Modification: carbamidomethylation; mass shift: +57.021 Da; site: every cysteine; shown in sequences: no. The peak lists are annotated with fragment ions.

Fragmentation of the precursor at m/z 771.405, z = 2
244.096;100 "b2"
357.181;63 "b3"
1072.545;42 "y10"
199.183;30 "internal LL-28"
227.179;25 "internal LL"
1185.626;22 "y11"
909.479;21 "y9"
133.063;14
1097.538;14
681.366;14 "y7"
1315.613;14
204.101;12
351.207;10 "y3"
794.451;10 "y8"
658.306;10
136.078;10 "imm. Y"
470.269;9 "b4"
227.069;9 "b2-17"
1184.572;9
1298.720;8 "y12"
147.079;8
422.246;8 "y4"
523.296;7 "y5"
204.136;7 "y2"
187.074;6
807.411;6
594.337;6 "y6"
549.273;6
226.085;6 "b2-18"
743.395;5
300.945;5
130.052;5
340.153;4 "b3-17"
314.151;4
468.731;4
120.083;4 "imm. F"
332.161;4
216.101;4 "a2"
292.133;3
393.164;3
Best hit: DQLLYDISATAFGK
Estimated confidence: 0.99
Mods: none | Calculated monoisotopic mass: 1540.7773 Da | Share of listed intensity explained: 76% | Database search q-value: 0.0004 | Protein: 1,2-diacylglycerol 3-glucosyltransferase (CKN69_08015, A0A7Z8CY99) | Organism: Carnobacterium divergens | Measured neutral mass: 1540.795 Da

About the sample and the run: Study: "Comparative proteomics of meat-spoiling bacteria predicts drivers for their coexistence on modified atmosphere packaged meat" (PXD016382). Sample details: material: bacterial cells; medium: meat simulation medium; time: exponential growth phase. Cleaved with trypsin. The peptide ions were fragmented by HCD; the mass spectrometer was Q Exactive HF-X.